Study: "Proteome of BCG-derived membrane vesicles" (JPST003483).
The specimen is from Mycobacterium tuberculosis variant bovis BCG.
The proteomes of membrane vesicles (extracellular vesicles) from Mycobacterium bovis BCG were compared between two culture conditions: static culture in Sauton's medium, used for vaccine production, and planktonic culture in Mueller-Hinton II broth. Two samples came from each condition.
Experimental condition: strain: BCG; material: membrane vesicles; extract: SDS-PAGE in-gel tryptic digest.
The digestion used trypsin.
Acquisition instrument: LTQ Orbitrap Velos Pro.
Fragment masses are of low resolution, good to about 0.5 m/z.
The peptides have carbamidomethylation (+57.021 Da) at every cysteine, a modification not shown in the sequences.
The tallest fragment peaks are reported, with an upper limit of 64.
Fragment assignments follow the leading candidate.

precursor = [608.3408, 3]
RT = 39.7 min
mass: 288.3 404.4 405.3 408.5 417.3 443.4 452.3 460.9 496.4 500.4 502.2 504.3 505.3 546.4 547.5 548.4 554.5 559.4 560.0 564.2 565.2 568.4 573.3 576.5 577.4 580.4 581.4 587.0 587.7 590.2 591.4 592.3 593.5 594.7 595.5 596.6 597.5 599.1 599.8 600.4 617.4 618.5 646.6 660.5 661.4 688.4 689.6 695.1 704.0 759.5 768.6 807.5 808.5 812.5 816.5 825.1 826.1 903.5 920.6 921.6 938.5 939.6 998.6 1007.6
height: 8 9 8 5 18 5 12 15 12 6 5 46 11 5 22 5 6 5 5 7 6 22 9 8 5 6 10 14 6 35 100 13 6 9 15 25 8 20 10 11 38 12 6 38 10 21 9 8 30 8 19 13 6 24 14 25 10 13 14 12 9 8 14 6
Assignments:
288.3 → y2
417.3 → y3
504.3 → y4
617.4 → y5
688.4 → y6
816.5 → y7
903.5 → y8
496.4 → b4
807.5 → b7
404.4 → b7 2+
920.6 → b8
460.9 → b8 2+
1007.6 → b9
568.4 → b10 2+
660.5 → b12 2+
704.0 → b13 2+
768.6 → b14 2+
825.1 → b15 2+
443.4 → y8-H2O 2+
998.6 → y9-H2O
559.4 → b10-H2O 2+
695.1 → b13-H2O 2+
759.5 → b14-H2O 2+
505.3 → y4 M+1
618.5 → y5 M+1
689.6 → y6 M+1
808.5 → b7 M+1
Sequence: PREIPDVISQALSELR - firm, 99%
Elemental formula: C79H135N23O26
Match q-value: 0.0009
Protein match: Type 1 encapsulin shell protein (enc, I6WZG6)
Measured neutral mass: 1822.001 Da
Peptide ends: one end was not made by the enzyme